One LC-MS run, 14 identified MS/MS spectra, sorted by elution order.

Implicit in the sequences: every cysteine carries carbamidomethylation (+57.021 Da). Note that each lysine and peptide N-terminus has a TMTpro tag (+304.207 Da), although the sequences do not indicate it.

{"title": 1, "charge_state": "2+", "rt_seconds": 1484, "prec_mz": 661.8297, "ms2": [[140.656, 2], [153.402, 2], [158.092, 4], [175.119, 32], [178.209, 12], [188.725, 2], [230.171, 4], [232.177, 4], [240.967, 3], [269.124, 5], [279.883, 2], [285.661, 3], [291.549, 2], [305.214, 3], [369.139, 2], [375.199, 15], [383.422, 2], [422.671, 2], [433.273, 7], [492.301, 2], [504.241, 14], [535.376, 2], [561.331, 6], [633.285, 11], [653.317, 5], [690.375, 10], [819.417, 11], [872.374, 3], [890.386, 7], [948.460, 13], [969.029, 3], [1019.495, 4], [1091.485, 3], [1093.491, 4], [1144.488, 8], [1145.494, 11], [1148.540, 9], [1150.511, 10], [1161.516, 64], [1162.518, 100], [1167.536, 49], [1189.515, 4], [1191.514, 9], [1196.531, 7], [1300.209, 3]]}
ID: QQEEEAER
Match probability: 99%
Precursor error: +1.0 ppm
Share of listed intensity explained: 32%
Cleavages seen: 7 of 7
Source protein: Unconventional myosin-VI (Myo6, Q64331)
Ions assigned: y1+ 175.119, y3+ 375.199, y4+ 504.241, y5+ 633.285, y7+ 890.386, b1+ 433.273, b2+ 561.331, b3+ 690.375, b4+ 819.417, b5+ 948.460, b6+ 1019.495, b7+ 1148.540, y1-NH3+ 158.092, y7-H2O+ 872.374, p-NH3++ 653.317, tag ion 305.214

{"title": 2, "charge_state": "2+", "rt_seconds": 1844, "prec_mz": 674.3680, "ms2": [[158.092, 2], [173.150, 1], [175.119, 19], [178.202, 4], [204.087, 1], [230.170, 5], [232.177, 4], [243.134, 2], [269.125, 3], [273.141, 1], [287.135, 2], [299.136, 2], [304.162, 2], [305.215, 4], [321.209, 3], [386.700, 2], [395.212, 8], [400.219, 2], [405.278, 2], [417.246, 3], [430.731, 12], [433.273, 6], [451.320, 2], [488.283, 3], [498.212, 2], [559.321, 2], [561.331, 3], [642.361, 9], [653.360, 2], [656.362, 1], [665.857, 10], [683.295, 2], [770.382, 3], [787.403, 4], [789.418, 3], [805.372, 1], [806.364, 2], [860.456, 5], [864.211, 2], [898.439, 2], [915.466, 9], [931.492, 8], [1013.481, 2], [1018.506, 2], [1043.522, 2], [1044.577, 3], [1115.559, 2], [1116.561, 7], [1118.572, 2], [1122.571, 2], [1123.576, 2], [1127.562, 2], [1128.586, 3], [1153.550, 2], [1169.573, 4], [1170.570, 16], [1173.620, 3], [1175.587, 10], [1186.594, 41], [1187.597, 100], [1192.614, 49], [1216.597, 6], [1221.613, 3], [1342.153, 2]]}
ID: QQNNAALER
Match probability: 99%
Precursor error: -0.9 ppm
Share of listed intensity explained: 23%
Cleavages seen: 7 of 8
Source protein: Chloride intracellular channel protein 5 (Clic5, Q8BXK9)
Ions assigned: y1+ 175.119, y2+ 304.162, y3+ 417.246, y4+ 488.283, y5+ 559.321, y7+ 787.403, y8+ 915.466, b1+ 433.273, b2+ 561.331, b4+ 789.418, b5+ 860.456, b6+ 931.492, b7+ 1044.577, b8+ 1173.620, y1-NH3+ 158.092, y2-NH3+ 287.135, y3-NH3+ 400.219, y7-NH3+ 770.382, y8-NH3+ 898.439, a1+ 405.278, p-NH3++ 665.857, tag ion 305.215

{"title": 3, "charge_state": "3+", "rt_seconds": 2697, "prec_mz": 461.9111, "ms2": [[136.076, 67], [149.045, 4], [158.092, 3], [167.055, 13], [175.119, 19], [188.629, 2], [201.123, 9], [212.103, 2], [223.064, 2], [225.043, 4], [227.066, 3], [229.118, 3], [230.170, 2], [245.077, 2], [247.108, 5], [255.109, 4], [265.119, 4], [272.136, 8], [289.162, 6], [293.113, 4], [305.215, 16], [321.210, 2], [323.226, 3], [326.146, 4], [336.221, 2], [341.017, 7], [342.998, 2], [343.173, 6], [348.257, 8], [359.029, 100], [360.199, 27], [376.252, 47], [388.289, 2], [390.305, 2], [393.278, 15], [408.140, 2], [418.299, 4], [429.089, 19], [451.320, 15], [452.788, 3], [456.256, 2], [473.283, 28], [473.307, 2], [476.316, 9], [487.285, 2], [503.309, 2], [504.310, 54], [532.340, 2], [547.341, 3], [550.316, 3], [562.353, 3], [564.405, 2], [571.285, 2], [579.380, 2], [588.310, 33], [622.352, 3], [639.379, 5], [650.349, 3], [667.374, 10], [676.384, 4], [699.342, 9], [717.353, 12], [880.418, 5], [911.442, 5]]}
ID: AQYEDIANR
Match probability: 99%
Precursor error: -0.0 ppm
Share of listed intensity explained: 63%
Cleavages seen: 8 of 8
Ions assigned: y1+ 175.119, y2+ 289.162, y3+ 360.199, y4+ 473.283, y5+ 588.310, y6+ 717.353, y7+ 880.418, b1+ 376.252, b2+ 504.310, b3+ 667.374, b5+ 911.442, y1-NH3+ 158.092, y2-NH3+ 272.136, y3-NH3+ 343.173, y4-NH3+ 456.256, y5-NH3+ 571.285, y6-H2O+ 699.342, b2-NH3+ 487.285, b3-NH3+ 650.349, a1+ 348.257, a2+ 476.316, a3+ 639.379, int. DI-CO 201.123, int. ED-H2O 227.066, int. DI 229.118, int. ED 245.077, int. YE-CO 265.119, int. YE 293.113, int. YED 408.140, immonium Y 136.076, tag ion 305.215

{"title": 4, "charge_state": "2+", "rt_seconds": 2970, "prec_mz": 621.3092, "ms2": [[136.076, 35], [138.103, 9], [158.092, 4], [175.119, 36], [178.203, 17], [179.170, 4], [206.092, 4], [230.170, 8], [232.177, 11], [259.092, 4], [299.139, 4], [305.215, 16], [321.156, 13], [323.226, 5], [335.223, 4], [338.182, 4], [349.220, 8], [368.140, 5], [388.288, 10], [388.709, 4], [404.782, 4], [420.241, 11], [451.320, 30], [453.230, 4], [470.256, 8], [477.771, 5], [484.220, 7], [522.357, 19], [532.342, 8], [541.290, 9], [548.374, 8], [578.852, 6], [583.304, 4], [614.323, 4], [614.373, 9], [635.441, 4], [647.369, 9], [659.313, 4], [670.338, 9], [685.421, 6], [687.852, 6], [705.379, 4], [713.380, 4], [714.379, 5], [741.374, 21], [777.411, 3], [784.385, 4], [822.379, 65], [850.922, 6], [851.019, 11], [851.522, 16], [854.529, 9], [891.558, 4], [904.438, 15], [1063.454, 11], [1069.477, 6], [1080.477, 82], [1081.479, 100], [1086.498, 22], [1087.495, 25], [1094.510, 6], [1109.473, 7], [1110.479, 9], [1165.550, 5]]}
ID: DYSAYYR
Match probability: 99%
Precursor error: -0.8 ppm
Share of listed intensity explained: 30%
Cleavages seen: 6 of 6
Ions assigned: y1+ 175.119, y2+ 338.182, y5+ 659.313, y6+ 822.379, b1+ 420.241, b2+ 583.304, b3+ 670.338, b4+ 741.374, b5+ 904.438, y1-NH3+ 158.092, y2-NH3+ 321.156, y3-NH3+ 484.220, a4+ 713.380, immonium Y 136.076, tag ion 305.215

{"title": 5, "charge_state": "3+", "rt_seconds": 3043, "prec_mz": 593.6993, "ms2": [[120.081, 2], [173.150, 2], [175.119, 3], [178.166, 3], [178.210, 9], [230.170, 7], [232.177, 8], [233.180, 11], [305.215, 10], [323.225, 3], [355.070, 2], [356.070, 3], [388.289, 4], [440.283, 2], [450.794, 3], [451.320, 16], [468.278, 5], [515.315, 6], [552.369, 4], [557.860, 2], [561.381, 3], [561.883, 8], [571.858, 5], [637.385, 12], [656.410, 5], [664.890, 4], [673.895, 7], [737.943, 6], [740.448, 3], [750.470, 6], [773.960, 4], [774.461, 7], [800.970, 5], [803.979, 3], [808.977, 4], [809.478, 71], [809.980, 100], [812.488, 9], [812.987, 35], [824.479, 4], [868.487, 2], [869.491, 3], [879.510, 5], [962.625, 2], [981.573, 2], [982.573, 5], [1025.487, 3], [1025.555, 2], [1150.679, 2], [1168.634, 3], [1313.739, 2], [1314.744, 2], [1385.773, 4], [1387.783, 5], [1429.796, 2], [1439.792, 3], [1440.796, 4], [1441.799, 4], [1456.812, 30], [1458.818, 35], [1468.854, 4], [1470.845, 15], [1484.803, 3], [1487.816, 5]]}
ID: YKELGEK
Match probability: 90%
Precursor error: +0.1 ppm
Share of listed intensity explained: 14%
Cleavages seen: 5 of 6
Source protein: Protein disulfide-isomerase A3 (Pdia3, P27773)
Ions assigned: y1+ 451.320, y3+ 637.385, y4+ 750.470, y5+ 879.510, y6++ 656.410, b1+ 468.278, b2++ 450.794, b3++ 515.315, b4++ 571.858, b6++ 664.890, a1+ 440.283, tag ion 305.215

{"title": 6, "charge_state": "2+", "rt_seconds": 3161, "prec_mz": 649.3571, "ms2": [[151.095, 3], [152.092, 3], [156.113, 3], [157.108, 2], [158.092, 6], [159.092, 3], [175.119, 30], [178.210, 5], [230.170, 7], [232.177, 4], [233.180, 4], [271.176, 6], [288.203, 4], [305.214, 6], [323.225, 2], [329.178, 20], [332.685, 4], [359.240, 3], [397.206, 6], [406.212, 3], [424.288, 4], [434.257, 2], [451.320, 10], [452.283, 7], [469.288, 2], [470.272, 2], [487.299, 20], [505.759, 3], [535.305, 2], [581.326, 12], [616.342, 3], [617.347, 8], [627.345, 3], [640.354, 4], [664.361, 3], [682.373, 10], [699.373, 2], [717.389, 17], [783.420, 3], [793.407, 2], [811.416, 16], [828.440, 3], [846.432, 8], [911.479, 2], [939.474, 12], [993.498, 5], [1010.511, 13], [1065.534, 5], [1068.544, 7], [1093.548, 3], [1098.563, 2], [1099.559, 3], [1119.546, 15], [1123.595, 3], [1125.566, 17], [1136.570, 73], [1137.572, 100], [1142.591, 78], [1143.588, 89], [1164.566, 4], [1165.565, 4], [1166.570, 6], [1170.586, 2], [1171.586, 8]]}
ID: FETEQALR
Match probability: 99%
Precursor error: -0.2 ppm
Share of listed intensity explained: 28%
Cleavages seen: 7 of 7
Ions assigned: y1+ 175.119, y2+ 288.203, y3+ 359.240, y4+ 487.299, y5+ 616.342, y6+ 717.389, y7+ 846.432, b1+ 452.283, b2+ 581.326, b3+ 682.373, b4+ 811.416, b5+ 939.474, b6+ 1010.511, b7+ 1123.595, y1-H2O+ 157.108, y1-NH3+ 158.092, y2-NH3+ 271.176, y4-H2O+ 469.288, y4-NH3+ 470.272, y6-H2O+ 699.373, b3-H2O+ 664.361, b4-H2O+ 793.407, a1+ 424.288, a4+ 783.420, a5+ 911.479, p-H2O++ 640.354, tag ion 305.214

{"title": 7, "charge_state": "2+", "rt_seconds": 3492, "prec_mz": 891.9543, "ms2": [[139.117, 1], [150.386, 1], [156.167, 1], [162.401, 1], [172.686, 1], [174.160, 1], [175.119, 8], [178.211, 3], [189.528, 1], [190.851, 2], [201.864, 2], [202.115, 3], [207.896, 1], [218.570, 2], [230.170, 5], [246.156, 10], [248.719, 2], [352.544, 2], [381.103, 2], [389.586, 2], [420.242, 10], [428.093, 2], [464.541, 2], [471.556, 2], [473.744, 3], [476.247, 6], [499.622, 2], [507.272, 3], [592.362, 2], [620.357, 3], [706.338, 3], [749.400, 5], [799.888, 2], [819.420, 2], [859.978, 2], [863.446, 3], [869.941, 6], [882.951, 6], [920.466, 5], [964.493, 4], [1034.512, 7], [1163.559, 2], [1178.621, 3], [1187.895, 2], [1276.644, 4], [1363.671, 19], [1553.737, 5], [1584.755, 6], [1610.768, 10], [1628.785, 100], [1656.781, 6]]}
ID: DSLENTLTETEAR
Match probability: 99%
Precursor error: -1.5 ppm
Share of listed intensity explained: 37%
Cleavages seen: 11 of 12
Ions assigned: y1+ 175.119, y2+ 246.156, y4+ 476.247, y6+ 706.338, y7+ 819.420, y8+ 920.466, y9+ 1034.512, y10+ 1163.559, y11+ 1276.644, y12+ 1363.671, b1+ 420.242, b2+ 507.272, b3+ 620.357, b4+ 749.400, b5+ 863.446, b6+ 964.493, b8+ 1178.621, a3+ 592.362, p-H2O++ 882.951

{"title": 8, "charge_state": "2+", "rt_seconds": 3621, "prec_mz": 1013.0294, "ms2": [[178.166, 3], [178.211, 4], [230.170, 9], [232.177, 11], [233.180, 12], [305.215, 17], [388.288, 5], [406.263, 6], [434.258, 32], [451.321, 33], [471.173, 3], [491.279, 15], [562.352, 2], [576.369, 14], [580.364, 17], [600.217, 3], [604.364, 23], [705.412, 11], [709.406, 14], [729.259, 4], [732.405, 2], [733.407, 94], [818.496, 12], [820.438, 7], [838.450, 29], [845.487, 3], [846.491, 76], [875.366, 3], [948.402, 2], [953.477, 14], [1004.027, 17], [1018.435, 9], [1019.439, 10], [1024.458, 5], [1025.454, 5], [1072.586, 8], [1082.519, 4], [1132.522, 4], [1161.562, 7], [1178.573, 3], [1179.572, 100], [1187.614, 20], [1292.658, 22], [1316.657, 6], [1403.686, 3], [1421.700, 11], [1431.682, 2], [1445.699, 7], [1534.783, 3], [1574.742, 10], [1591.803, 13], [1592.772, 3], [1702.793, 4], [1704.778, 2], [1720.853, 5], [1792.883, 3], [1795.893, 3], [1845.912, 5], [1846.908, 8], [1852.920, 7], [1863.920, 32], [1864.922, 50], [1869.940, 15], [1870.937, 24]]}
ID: EGLELPEDEEEK
Match probability: 99%
Precursor error: -0.2 ppm
Share of listed intensity explained: 72%
Cleavages seen: 11 of 11
Ions assigned: y1+ 451.321, y2+ 580.364, y3+ 709.406, y4+ 838.450, y5+ 953.477, y6+ 1082.519, y7+ 1179.572, y8+ 1292.658, y9+ 1421.700, y10+ 1534.783, y11+ 1591.803, b1+ 434.258, b2+ 491.279, b3+ 604.364, b4+ 733.407, b5+ 846.491, b7+ 1072.586, b8+ 1187.614, b9+ 1316.657, b10+ 1445.699, b11+ 1574.742, y2-H2O+ 562.352, y4-H2O+ 820.438, y7-H2O+ 1161.562, y9-H2O+ 1403.686, a1+ 406.263, a3+ 576.369, a4+ 705.412, a5+ 818.496, p-H2O++ 1004.027, int. PEDE 471.173, int. PEDEE 600.217, int. PEDEEE 729.259, tag ion 305.215

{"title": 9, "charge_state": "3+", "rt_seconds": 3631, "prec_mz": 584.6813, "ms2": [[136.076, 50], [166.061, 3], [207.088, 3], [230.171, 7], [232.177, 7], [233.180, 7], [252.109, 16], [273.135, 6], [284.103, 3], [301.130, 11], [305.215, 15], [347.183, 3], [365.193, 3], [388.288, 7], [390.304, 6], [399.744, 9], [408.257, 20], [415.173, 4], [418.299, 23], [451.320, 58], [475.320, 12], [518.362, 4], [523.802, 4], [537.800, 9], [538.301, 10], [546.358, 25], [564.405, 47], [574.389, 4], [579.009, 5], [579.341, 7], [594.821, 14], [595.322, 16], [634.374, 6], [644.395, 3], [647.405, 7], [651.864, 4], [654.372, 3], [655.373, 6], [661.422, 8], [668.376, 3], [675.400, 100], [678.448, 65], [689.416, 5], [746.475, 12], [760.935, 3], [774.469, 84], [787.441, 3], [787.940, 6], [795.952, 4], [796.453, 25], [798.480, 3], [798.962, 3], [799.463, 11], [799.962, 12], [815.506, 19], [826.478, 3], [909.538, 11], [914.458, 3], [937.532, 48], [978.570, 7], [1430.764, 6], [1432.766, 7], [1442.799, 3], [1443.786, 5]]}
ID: IGAEVYHNLK
Match probability: 99%
Precursor error: -0.4 ppm
Share of listed intensity explained: 81%
Cleavages seen: 9 of 9
Ions assigned: y1+ 451.320, y2+ 564.405, y3+ 678.448, y4+ 815.506, y4++ 408.257, y5+ 978.570, b1+ 418.299, b2+ 475.320, b3+ 546.358, b4+ 675.400, b5+ 774.469, b6+ 937.532, b7++ 537.800, b8++ 594.821, y3-NH3+ 661.422, y4-NH3+ 798.480, y4-NH3++ 399.744, a1+ 390.304, a3+ 518.362, a4+ 647.405, a5+ 746.475, a6+ 909.538, p-NH3+++ 579.009, int. HN 252.109, int. YH-CO 273.135, int. YH 301.130, int. HNL 365.193, int. YHN 415.173, immonium Y 136.076, tag ion 305.215, b7++ M+1 538.301, p-NH3+++ M+1 579.341, b8++ M+1 595.322

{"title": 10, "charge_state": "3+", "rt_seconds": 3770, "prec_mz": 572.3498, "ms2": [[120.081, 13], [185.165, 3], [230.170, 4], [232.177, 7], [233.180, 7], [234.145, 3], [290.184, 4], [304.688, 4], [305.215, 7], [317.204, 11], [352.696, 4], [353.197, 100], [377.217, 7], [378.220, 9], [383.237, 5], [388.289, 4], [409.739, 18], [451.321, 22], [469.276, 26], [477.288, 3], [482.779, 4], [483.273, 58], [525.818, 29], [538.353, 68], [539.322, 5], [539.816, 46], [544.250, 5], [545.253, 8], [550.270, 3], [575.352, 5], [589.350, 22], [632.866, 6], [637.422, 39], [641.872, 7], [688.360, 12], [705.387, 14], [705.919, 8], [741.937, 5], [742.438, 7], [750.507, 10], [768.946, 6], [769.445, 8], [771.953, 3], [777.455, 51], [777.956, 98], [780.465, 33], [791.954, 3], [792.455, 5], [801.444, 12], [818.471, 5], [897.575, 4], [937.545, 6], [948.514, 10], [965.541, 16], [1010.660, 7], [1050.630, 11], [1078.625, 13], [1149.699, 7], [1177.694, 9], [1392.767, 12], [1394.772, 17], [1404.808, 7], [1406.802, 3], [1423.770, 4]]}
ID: REDLFIVSK
Match probability: 99%
Precursor error: +0.1 ppm
Share of listed intensity explained: 55%
Cleavages seen: 6 of 8
Ions assigned: y1+ 451.321, y2+ 538.353, y3+ 637.422, y4+ 750.507, y5+ 897.575, y6+ 1010.660, b3+ 705.387, b3++ 353.197, b4+ 818.471, b4++ 409.739, b5+ 965.541, b5++ 483.273, b6+ 1078.625, b6++ 539.816, b7+ 1177.694, b7++ 589.350, b8++ 632.866, b3-NH3+ 688.360, b4-NH3+ 801.444, b5-NH3+ 948.514, a5+ 937.545, a6+ 1050.630, a7+ 1149.699, immonium F 120.081, tag ion 305.215

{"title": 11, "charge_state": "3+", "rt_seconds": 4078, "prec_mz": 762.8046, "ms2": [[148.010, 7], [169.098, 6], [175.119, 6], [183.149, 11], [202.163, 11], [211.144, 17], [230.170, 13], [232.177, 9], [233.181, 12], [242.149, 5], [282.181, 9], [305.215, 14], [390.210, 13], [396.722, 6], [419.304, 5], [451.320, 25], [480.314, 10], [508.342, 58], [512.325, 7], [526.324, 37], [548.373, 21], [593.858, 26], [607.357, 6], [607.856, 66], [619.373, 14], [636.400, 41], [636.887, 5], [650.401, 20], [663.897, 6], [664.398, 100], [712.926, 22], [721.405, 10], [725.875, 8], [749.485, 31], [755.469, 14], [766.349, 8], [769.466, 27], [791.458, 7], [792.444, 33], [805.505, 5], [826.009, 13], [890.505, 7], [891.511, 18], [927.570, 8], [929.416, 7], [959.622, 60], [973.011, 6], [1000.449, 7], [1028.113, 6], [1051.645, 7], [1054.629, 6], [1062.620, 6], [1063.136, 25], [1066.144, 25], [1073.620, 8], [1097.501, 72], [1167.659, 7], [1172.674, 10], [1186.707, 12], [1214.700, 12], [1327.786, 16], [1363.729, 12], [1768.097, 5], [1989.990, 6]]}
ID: QKGEYLPLLQGK
Match probability: 99%
Precursor error: -0.4 ppm
Share of listed intensity explained: 55%
Cleavages seen: 9 of 11
Source protein: Ornithine transcarbamylase, mitochondrial (Otc, P11725)
Ions assigned: y1+ 451.320, y2+ 508.342, y3+ 636.400, y4+ 749.485, y6+ 959.622, y6++ 480.314, y11++ 927.570, b4+ 1051.645, b4++ 526.324, b5+ 1214.700, b5++ 607.856, b6+ 1327.786, b6++ 664.398, b7++ 712.926, b8++ 769.466, b9++ 826.009, y3-NH3+ 619.373, a5+ 1186.707, int. LP-CO 183.149, int. LP 211.144, int. LQ 242.149, tag ion 305.215

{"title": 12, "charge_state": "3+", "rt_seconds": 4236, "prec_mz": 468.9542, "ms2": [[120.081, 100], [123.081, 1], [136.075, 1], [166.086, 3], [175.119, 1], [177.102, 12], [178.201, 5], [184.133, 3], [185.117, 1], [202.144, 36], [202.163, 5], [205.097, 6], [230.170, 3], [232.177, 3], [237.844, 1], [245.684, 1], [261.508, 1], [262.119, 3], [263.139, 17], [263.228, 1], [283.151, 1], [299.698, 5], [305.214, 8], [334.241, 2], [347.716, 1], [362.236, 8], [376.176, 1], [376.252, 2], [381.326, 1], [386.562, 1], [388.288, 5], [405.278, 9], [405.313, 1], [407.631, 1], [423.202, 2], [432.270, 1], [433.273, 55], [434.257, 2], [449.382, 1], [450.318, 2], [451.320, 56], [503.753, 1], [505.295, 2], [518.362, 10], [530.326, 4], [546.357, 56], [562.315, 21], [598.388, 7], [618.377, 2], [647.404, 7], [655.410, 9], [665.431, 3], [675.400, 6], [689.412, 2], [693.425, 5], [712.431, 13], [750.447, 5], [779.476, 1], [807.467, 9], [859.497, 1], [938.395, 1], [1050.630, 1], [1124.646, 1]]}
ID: GAIFGGFK
Match probability: 99%
Precursor error: -1.0 ppm
Share of listed intensity explained: 71%
Cleavages seen: 7 of 7
Source protein: Alcohol dehydrogenase 1 (Adh1, P00329)
Ions assigned: y1+ 451.320, y2+ 598.388, y2++ 299.698, y3+ 655.410, y4+ 712.431, y5+ 859.497, b1+ 362.236, b2+ 433.273, b3+ 546.357, b4+ 693.425, b5+ 750.447, b6+ 807.467, a1+ 334.241, a2+ 405.278, a3+ 518.362, a4+ 665.431, a6+ 779.476, int. FG-CO 177.102, int. FG 205.097, int. FGG 262.119, immonium F 120.081, tag ion 305.214

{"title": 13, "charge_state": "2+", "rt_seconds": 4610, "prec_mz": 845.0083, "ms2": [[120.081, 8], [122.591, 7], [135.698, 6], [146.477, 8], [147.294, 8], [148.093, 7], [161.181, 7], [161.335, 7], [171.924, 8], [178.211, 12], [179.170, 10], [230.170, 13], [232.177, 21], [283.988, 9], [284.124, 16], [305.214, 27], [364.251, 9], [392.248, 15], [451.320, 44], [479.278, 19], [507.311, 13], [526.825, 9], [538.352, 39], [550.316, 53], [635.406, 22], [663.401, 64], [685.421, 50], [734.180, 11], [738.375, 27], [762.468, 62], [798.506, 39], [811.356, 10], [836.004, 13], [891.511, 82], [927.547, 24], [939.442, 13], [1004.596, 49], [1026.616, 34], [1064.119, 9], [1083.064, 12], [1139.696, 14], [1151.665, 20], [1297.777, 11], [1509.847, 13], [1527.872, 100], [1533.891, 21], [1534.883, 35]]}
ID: SSAIVEIFSK
Match probability: 99%
Precursor error: +0.9 ppm
Share of listed intensity explained: 63%
Cleavages seen: 9 of 9
Source protein: LIM domain and actin-binding protein 1 (Lima1, Q9ERG0)
Ions assigned: y1+ 451.320, y2+ 538.352, y3+ 685.421, y4+ 798.506, y5+ 927.547, y6+ 1026.616, y7+ 1139.696, y9+ 1297.777, b1+ 392.248, b2+ 479.278, b3+ 550.316, b4+ 663.401, b5+ 762.468, b6+ 891.511, b7+ 1004.596, b8+ 1151.665, a1+ 364.251, a4+ 635.406, p-H2O++ 836.004, immonium F 120.081, tag ion 305.214

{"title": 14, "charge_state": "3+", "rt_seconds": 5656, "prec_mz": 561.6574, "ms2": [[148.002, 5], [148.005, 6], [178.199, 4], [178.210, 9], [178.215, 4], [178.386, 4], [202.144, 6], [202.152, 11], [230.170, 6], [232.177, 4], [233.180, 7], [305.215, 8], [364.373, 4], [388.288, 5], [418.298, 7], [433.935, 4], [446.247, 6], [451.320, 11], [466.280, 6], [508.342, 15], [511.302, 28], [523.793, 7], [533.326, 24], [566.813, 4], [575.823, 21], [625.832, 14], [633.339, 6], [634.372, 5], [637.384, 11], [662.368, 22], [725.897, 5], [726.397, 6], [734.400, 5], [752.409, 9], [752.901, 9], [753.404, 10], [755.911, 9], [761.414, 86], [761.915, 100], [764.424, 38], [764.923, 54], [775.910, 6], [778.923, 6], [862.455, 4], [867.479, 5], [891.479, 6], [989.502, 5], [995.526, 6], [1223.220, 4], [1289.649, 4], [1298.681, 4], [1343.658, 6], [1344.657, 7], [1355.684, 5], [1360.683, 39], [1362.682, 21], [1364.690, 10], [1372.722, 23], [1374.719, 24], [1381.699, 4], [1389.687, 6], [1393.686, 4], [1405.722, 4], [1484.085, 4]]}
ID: LDELRDEGK
Match probability: 99%
Precursor error: +0.5 ppm
Share of listed intensity explained: 25%
Cleavages seen: 7 of 8
Source protein: Albumin (ALB, P02768)
Ions assigned: y1+ 451.320, y2+ 508.342, y3+ 637.384, y4+ 752.409, y6++ 511.302, y7++ 575.823, y8++ 633.339, b1+ 418.298, b2+ 533.326, b3+ 662.368, b5++ 466.280, b6++ 523.793, y4-H2O+ 734.400, y5-NH3+ 891.479, y5-NH3++ 446.247, y7-H2O++ 566.813, a3+ 634.372, tag ion 305.215

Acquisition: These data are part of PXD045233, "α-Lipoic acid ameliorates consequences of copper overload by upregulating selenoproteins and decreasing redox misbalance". The sample was sourced from Mus musculus. The sample: strain: 3T3-L1; material: preadipocytes; method: TMTpro labelling, no fractionation. The protein sample was treated with trypsin for digestion. The method of fragmentation was HCD.